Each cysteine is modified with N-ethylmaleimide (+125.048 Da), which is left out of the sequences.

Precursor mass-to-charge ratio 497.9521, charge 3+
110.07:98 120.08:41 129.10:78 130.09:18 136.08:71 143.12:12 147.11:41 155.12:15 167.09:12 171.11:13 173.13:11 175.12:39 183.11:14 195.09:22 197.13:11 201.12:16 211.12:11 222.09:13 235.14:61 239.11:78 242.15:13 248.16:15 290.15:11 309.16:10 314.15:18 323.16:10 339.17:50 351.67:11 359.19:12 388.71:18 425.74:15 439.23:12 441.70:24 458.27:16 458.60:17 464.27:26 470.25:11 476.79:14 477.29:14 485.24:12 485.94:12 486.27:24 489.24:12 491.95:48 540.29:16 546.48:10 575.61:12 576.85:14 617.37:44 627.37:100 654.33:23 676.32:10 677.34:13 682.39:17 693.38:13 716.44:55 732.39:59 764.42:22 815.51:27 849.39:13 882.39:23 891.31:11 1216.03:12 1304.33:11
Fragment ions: 110.07 -> immonium H; 175.12 -> y1; 211.12 -> a2; 239.11 -> b2; 339.17 -> b6(2+); 388.71 -> b7(2+); 439.23 -> int HTSL; 464.27 -> y12(3+); 476.79 -> y8(2+); 477.29 -> y8(2+) M+1; 491.95 -> parent-H2O(3+); 576.85 -> y10(2+); 617.37 -> y5; 627.37 -> y11(2+); 677.34 -> b6; 716.44 -> y6; 815.51 -> y7
Proposed sequence: THTSLHVVNKLSR
P(correct): 0.99
Mods: none
Precursor error: +1.8 ppm
Intensity explained: 41%
Bonds covered: 8 of 12
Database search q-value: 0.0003
Order not fixed by the main ion series: S4-L5, N9-S12

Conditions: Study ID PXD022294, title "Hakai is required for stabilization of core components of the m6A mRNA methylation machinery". Sample species: Drosophila melanogaster. Enzymatic digestion was performed using trypsin. The measurements used Q Exactive Plus as the mass spectrometer and HCD for fragmentation.